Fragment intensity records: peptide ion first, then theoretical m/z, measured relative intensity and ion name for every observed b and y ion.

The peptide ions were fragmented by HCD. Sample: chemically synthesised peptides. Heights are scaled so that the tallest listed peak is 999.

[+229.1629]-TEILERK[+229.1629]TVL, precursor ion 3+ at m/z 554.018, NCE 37
132.1019 87 y1
231.1703 87 y2
331.2179 174 b1
423.2921 521 y5^2
460.2605 782 b2
486.2898 217 b6^2
487.8134 43 y6^2
544.3555 174 y7^2
573.3445 999 b3
600.8975 565 y8^2
665.4188 217 y9^2
686.4286 434 b4
689.4759 174 y4
715.4426 43 b8^2
815.4712 217 b5

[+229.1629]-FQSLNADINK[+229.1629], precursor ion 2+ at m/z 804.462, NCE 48
376.2757 370 y1
377.2386 999 b1
490.3187 240 y2
505.2972 709 b2
592.3292 420 b3
603.4027 140 y3
705.4133 100 b4
718.4297 40 y4
789.4668 30 y5
819.4562 150 b5
890.4933 20 b6
903.5097 20 y6
1005.5203 100 b7

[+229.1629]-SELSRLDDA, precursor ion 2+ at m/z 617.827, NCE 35
205.0819 80 y2
317.2022 50 b1
320.1089 20 y3
401.7346 190 b5^2
446.2448 130 b2
458.2767 50 b6^2
515.7902 899 b7^2
559.3289 120 b3
573.3036 999 b8^2
589.2940 20 y5
646.3609 80 b4
676.3260 30 y6
789.4101 40 y7
802.4620 40 b5
918.4527 20 y8
1030.5730 20 b7

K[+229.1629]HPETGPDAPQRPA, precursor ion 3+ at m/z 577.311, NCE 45
187.1077 140 y2
248.1657 290 b2^2
284.6637 30 y5^2
296.6920 30 b3^2
343.2088 70 y3
361.2133 60 b4^2
471.2674 50 y4
495.3241 999 b2
546.2878 40 b8^2
568.3202 440 y5
639.3573 999 y6
754.3842 110 y7
851.4370 150 y8
908.4584 190 y9
1009.5061 220 y10
1138.5487 100 y11
1235.6014 60 y12

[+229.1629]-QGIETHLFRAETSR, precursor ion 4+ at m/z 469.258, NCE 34
120.0811 30 imm(F)
175.1190 190 y1
358.2288 120 b1
363.1987 100 y3
372.8685 380 y9^3
406.5510 150 y10^3
415.2502 559 b2
433.7276 380 y7^2
448.2454 60 b6^2
490.2696 999 y8^2
504.7874 20 b7^2
506.2671 30 y13^3
528.3343 340 b3
558.7991 519 y9^2
563.2784 60 y5
609.3229 400 y10^2
657.3769 290 b4
673.8442 340 y11^2
758.4246 120 b5
758.8970 40 y13^2

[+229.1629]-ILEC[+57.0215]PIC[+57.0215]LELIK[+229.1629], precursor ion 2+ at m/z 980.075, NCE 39
343.2543 999 b1
376.2757 979 y1
456.3383 589 b2
489.3598 400 y2
585.3809 799 b3
602.4438 390 y3
731.4865 210 y4
745.4116 599 b4
842.4644 70 b5
844.5705 150 y5
955.5484 210 b6
1004.6012 220 y6
1115.5791 150 b7
1117.6852 40 y7
1214.7380 300 y8
1228.6631 80 b8
1357.7057 190 b9
1374.7687 110 y9
1470.7898 100 b10
1503.8113 60 y10
1583.8738 30 b11
1616.8953 60 y11

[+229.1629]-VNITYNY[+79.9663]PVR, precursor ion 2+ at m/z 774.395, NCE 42
175.1190 999 y1
274.1874 30 y2
329.2386 669 b1
371.2401 400 y3
443.2816 749 b2
556.3656 370 b3
614.2698 120 y4
657.4133 390 b4
728.3127 90 y5
820.4766 160 b5
891.3760 110 y6
934.5195 240 b6
992.4237 130 y7
1105.5078 50 y8
1177.5492 40 b7
1219.5507 80 y9
1373.6704 50 b9

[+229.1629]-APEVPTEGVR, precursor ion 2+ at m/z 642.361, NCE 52
175.1190 999 y1
274.1874 60 y2
301.2073 939 b1
331.2088 470 y3
398.2601 90 b2
460.2514 50 y4
527.3027 619 b3
561.2991 20 y5
626.3711 140 b4
658.3519 80 y6
757.4203 40 y7
983.5156 20 y9

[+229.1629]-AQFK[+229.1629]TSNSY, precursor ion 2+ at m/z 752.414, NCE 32
182.0812 40 y1
269.1132 50 y2
301.2073 420 b1
429.2659 380 b2
467.2997 400 b4^2
517.8236 280 b5^2
561.3396 420 b6^2
576.3343 200 b3
618.3611 999 b7^2
661.8771 759 b8^2
928.4937 300 y6
933.5922 100 b4
1034.6399 40 b5
1075.5621 320 y7
1203.6207 360 y8

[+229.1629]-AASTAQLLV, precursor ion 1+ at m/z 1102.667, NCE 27
301.2073 90 b1
344.2544 20 y3
372.2444 140 b2
459.2765 120 b3
560.3242 210 b4
631.3613 340 b5
731.4298 80 y7
759.4199 719 b6
872.5039 999 b7
985.5880 819 b8

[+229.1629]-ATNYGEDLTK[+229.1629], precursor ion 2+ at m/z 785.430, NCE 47
301.2073 999 b1
376.2757 549 y1
402.2550 480 b2
477.3234 280 y2
516.2979 480 b3
590.4075 220 y3
679.3613 90 b4
705.4344 60 y4
736.3827 90 b5
834.4770 10 y5
865.4253 40 b6
891.4985 40 y6
980.4523 200 b7
1054.5618 20 y7
1093.5364 20 b8